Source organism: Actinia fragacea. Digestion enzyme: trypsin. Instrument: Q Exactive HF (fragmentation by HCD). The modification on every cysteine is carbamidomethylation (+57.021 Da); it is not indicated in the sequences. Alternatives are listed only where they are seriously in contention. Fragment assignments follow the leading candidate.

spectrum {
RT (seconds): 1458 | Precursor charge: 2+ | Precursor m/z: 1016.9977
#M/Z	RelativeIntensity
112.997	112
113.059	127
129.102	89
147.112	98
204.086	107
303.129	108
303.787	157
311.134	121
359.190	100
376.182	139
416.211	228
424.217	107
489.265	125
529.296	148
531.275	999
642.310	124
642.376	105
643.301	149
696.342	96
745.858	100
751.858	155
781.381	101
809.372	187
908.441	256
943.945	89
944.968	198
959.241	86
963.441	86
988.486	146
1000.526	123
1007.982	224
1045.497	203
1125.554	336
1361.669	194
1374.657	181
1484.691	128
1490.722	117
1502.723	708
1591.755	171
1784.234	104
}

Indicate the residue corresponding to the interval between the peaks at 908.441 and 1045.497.
The separation is 137.056, consistent with histidine (H) at residue mass 137.059.

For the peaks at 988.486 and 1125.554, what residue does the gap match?
gap=137.068; residue=histidine (H); residue mass=137.059

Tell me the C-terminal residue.
K, lysine.

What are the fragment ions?
y1-H2O at 129.102, y1 at 147.112, b4-H2O at 311.134, y4-H2O at 416.211, b5-H2O at 424.217, y5 at 531.275, y6-NH3 at 642.310, y13++ at 745.858, b14++ at 751.858, a8 at 781.381, b8 at 809.372, b9 at 908.441, b18++ at 943.945, y17++ at 944.968, y9 at 988.486, precursor-H2O++ at 1007.982, b10 at 1045.497, y10 at 1125.554, y12 at 1361.669, b13 at 1374.657, b14-H2O at 1484.691, y13 at 1490.722, b14 at 1502.723, y14 at 1591.755

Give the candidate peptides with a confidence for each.
SGPSITEHVHSELQPSAEK
Estimated confidence: secure
Other contenders: -

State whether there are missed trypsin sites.
None present.

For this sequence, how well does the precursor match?
The calculated value is m/z 1017.0004, and the resulting error is -2.6 ppm.

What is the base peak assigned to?
m/z 531.275, ion y5, the last 5 residues (PSAEK), charge 1+.